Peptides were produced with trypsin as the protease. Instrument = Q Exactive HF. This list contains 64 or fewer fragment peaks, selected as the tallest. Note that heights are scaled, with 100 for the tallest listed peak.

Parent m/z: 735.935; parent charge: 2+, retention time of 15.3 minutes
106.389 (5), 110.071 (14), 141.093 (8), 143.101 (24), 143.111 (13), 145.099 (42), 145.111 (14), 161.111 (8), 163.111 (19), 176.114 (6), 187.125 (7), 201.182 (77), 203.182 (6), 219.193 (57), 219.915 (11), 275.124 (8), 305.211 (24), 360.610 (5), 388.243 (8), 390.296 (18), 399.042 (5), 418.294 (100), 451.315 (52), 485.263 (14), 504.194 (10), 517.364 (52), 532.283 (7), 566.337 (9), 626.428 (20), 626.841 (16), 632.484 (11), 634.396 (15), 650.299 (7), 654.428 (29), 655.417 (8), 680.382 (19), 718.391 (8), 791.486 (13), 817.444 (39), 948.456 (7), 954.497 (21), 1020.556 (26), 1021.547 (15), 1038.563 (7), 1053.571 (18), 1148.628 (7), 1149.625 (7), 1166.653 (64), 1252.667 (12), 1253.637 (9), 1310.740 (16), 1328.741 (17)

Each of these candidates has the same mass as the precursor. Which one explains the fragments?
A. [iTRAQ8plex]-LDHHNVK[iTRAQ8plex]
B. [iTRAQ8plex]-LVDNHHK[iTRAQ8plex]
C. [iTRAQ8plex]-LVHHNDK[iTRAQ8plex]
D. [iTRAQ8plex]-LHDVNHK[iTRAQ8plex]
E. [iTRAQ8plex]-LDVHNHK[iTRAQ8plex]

Select C ([iTRAQ8plex]-LVHHNDK[iTRAQ8plex]).

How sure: 99%
Assignments: b1 418.294, y1 451.315, b2 517.364, y4 817.444, b3 654.428, b6 1020.556, cleaved tag 305.211, y5 954.497, a3 626.428, y3 680.382, y6 1053.571, a1 390.296, immonium H 110.071, b4 791.486, internal HHND 504.194, y2 566.337, internal HH 275.124